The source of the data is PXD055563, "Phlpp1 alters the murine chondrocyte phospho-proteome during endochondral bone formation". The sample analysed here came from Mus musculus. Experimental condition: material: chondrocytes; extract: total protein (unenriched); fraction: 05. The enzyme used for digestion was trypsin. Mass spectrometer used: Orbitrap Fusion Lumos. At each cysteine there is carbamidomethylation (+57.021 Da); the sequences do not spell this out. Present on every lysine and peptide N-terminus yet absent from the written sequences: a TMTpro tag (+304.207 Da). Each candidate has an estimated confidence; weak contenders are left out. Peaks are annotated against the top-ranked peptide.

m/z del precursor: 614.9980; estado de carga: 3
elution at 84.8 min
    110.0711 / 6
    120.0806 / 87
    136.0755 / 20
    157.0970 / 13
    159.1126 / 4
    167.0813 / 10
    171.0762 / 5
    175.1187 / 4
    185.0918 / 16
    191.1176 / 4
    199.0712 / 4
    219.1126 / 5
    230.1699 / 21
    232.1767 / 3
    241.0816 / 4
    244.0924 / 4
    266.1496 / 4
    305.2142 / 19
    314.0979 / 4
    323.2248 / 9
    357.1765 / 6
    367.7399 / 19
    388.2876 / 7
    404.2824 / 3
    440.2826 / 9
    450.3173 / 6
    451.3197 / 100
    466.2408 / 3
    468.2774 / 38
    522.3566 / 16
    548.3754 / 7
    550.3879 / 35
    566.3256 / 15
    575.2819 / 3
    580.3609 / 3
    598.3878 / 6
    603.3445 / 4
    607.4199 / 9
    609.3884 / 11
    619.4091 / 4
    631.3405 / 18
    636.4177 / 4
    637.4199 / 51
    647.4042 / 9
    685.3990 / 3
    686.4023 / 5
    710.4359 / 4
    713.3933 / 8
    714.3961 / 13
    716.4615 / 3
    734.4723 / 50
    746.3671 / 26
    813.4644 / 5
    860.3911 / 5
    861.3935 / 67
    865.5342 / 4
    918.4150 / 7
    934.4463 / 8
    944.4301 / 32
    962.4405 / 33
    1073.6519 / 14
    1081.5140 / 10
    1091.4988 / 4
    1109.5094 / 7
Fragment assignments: [(451.3197, "y1"), (550.3879, "y2"), (637.4199, "y3"), (734.4723, "y4"), (367.7399, "y4^2"), (468.2774, "b1"), (631.3405, "b2"), (746.3671, "b3"), (861.3935, "b4"), (962.4405, "b5"), (1109.5094, "b6"), (619.4091, "y3-H2O"), (716.4615, "y4-H2O"), (944.4301, "b5-H2O"), (1091.4988, "b6-H2O"), (440.2826, "a1"), (603.3445, "a2"), (934.4463, "a5"), (1081.5140, "a6"), (157.0970, "internal PS-CO"), (167.0813, "internal PS-H2O"), (185.0918, "internal PS"), (120.0806, "Imm-F"), (136.0755, "Imm-Y"), (305.2142, "cleaved tag")]
Hits:
1. YYDDTFPSVK | almost certain, 99%
Modified residues: only the fixed ones
Precursor error: +1.4 ppm
Cleavages seen: 9 of 9
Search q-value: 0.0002
Measured neutral mass: 1841.972 Da
Order not fixed by the main ion series: none